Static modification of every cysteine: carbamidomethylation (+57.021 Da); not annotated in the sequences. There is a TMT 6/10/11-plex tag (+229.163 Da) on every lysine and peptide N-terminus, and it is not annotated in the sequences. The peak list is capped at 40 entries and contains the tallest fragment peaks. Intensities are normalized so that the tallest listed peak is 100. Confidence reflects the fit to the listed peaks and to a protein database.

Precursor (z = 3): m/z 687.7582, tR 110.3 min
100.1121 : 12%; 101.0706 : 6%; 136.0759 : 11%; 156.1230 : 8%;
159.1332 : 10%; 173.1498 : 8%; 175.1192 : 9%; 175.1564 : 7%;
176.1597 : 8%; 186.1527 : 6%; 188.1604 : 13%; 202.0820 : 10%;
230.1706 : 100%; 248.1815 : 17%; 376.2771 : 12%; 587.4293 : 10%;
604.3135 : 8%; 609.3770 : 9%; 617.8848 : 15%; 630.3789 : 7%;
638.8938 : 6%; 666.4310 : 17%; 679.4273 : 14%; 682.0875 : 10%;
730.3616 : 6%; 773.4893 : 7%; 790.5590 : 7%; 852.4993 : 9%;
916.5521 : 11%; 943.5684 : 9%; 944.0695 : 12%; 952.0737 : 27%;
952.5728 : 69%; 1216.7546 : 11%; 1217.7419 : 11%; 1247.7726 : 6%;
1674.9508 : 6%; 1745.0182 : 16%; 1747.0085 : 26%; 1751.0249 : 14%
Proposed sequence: KGEGAQNQGKK (prob. 85%) / KGEGGQNQAKK (prob. 5%)
More than one sequence is compatible with the scan.
Mods: only the fixed ones
Formula: C78[13C]16H161N21[15N]4O25
Calculated monoisotopic mass: 2060.2514 Da
Cleavages seen: 4 of 10
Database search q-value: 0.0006
Protein's organism: Mus musculus
Precursor neutral mass: 2060.253 Da
Order taken from the database: G2-E3, G4-Q8, G9-K10
Annotation, assuming the first: 230.17 is whole tag | 376.28 is y_1 | 587.43 is b_1 | 682.09 is p-NH3+++ | 790.56 is y_3 | 773.49 is b_3 | 101.07 is imm(Q)

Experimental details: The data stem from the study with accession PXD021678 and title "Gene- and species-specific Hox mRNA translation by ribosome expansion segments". Organism of origin: Mus musculus. The study asks how a stem-loop in the 5' UTR of mouse Hoxa9 mRNA recruits ribosomes through rRNA expansion segment ES9S. RNA-protein complexes were pulled down with 4xS1m-aptamer fusion RNAs (Hoxa9 elements P3 and P4 in C3H/10T1/2 cell lysate; Hoxa9 IRES180 and an unrelated viral IRES in E11.5 embryo lysate) against an aptamer-only control, and quantified by TMT 6plex. The sample: strain: C3H/10T1/2; material: cell lysate; extract: 4xS1m aptamer RNA pulldown, RNase A eluate. The peptides come from proteins digested with trypsin. Spectra were acquired by HCD fragmentation; the instrument was LTQ Orbitrap Elite.